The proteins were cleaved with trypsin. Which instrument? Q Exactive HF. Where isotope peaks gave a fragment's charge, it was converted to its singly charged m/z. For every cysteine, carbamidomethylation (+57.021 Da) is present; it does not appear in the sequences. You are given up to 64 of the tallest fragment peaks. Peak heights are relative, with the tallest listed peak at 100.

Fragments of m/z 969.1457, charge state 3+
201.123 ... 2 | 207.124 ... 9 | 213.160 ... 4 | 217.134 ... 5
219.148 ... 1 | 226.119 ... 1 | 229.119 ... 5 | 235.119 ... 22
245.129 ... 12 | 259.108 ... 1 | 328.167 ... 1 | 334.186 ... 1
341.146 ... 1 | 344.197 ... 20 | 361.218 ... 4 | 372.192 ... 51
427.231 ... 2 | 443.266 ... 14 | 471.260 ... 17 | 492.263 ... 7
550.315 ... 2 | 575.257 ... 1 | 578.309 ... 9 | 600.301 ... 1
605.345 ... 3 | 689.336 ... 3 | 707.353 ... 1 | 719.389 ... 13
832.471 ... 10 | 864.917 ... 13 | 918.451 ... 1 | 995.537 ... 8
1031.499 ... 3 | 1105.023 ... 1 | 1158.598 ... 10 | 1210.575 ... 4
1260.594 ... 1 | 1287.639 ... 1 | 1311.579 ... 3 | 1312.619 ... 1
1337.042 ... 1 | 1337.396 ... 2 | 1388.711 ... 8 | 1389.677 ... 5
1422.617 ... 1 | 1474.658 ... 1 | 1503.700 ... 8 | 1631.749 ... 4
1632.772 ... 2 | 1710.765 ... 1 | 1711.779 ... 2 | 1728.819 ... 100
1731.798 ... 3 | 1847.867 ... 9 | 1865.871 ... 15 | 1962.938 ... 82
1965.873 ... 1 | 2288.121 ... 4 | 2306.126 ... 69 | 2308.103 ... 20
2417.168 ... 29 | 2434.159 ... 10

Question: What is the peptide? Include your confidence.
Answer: (-17.03)-QFLVEPFVPHPQDTEYYINIMSVR (confidence 0.99)

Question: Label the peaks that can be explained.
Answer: [(201.123, "internal VE-CO"), (207.124, "internal PH-CO"), (213.160, "internal LV"), (217.134, "internal PF-CO"), (226.119, "internal PQ"), (229.119, "internal VE"), (235.119, "internal PH"), (245.129, "internal PF"), (259.108, "b2+"), (334.186, "internal VPH"), (341.146, "internal PQD"), (344.197, "a3+"), (361.218, "y3+"), (372.192, "b3+"), (443.266, "a4+"), (471.260, "b4+"), (492.263, "y4+"), (575.257, "internal PHPQD"), (578.309, "internal PFVPH"), (600.301, "b5+"), (605.345, "y5+"), (719.389, "y6+"), (832.471, "y7+"), (864.917, "y14++"), (995.537, "y8+"), (1031.499, "y17++"), (1105.023, "y18++"), (1158.598, "y9+"), (1287.639, "y10+"), (1388.711, "y11+"), (1503.700, "y12+"), (1631.749, "y13+"), (1711.779, "y14-NH3+"), (1728.819, "y14+"), (1847.867, "y15-H2O+"), (1865.871, "y15+"), (1962.938, "y16+"), (2288.121, "y19-H2O+"), (2306.126, "y19+"), (2417.168, "y20-H2O+")]

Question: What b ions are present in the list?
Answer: b2, b3, b4 and b5.

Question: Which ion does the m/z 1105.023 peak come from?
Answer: Ion: y18++. m/z: 1105.023. Corresponds to the last 18 residues (FVPHPQDTEYYINIMSVR), charge 2+.

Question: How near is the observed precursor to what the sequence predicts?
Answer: Error in ppm: -0.1 (calculated m/z 969.1458).

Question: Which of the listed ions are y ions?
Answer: y3, y4, y5, y6, y7, y8, y9, y10, y11, y12, y13, y14, y15, y16, y17, y18 and y19.